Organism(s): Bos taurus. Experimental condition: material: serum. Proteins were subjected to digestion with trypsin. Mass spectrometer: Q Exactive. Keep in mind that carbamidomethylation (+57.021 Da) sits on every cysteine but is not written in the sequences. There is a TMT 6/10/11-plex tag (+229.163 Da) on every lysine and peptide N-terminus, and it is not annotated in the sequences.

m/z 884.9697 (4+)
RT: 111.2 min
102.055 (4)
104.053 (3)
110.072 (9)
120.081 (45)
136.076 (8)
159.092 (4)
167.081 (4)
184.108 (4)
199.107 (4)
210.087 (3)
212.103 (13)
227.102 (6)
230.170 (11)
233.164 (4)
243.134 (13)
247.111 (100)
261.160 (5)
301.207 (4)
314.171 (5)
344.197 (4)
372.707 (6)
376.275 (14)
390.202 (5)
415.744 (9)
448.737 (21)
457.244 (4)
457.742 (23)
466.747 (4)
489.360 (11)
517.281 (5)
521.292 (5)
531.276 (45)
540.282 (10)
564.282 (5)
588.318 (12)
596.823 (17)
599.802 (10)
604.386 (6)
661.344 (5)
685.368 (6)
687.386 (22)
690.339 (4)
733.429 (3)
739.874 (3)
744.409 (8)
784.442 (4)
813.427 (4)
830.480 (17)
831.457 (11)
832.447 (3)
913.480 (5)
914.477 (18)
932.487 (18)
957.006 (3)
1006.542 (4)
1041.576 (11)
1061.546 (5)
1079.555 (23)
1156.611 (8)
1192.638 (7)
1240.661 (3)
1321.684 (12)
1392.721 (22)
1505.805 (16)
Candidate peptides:
#1 APSAEVEMTAYVILAHVTAQP[Oxidation]APNPEDLK (fair, 80%)
#2 APSAEVEM[Oxidation]TAYVILAHVTAQPAPNPEDLK (speculative, 10%)
Too few site-determining ions to place the modification firmly.
Taxon: Bos taurus
Fragment assignments for the leading candidate:
ion	m/z
y28^3	1079.555
y5	830.480
y1	376.275
y7	1041.576
y2	489.360
cleaved tag	230.170
y5^2	415.744
immonium H	110.072
immonium Y	136.076
b20^2	1156.611
y3	604.386
b5	685.368
y7^2	521.292
b7	913.480
b1	301.207
b17^2	1006.542
b6	784.442
immonium E	102.055
b16^2	957.006
y4	733.429
immonium M	104.053